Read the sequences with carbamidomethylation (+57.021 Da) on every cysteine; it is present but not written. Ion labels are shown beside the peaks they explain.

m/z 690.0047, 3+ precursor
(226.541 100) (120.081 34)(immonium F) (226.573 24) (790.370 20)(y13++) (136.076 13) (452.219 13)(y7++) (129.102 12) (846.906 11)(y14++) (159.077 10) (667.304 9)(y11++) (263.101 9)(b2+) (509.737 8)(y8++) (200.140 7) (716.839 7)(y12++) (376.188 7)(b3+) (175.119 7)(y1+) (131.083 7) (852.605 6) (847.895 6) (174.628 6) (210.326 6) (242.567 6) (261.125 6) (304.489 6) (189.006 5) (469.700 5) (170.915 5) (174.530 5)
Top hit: FDLLFVVTDDVDENRDR
ID confidence: secure, 99%
Modifications: none
Monoisotopic mass: 2066.9909 Da
Precursor mass error: +0.7 ppm
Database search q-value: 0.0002
Protein match: DNA replication licensing factor MCM3 (FOMPIDRAFT_154174, S8EM26)
Observed mass: 2066.992 Da

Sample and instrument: The origin of the sample is Fomitopsis pinicola. The digesting enzyme was trypsin. The peptides were measured on Orbitrap Exploris 480.